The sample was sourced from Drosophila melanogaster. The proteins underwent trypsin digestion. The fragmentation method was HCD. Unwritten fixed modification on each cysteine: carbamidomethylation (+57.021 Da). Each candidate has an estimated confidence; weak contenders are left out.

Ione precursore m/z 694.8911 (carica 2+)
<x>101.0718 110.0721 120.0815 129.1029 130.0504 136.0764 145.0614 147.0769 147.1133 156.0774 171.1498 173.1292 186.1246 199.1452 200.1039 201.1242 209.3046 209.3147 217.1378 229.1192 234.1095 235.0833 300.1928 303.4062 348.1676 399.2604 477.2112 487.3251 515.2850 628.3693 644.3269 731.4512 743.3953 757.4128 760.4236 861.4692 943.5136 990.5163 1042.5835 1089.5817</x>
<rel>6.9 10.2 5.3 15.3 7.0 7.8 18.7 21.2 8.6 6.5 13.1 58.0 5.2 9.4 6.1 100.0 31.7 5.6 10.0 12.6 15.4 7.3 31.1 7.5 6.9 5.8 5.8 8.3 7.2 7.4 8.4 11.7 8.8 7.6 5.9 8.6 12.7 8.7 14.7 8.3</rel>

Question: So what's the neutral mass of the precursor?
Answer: Evaluating 2 × (m/z − 1.00728) gives 1387.768 Da.

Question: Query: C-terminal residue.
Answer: The residue is alanine (A).

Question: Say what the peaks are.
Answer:
145.0614: internal SG
147.0769: y(2)
171.1498: internal VV-CO
173.1292: a(2)
186.1246: internal GK
199.1452: internal VV
201.1242: b(2)
229.1192: internal VE
234.1095: y(3)
300.1928: b(3)
399.2604: b(4)
743.3953: y(8)-NH3
760.4236: y(8)
861.4692: y(9)
943.5136: b(9)
990.5163: y(10)
1042.5835: b(10)
1089.5817: y(11)

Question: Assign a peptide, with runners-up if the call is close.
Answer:
* TVVVETGKEVISGA - very strong

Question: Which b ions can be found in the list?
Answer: b2, b3, b4, b9 and b10.

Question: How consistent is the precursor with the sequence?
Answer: Theory gives m/z 694.8852; the error is then +8.5 ppm.

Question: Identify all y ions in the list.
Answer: y2, y3, y8, y9, y10 and y11.

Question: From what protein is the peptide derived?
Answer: Peroxisomal multifunctional enzyme type 2 (Mfe2, Q9VXJ0), residues 574 to 587.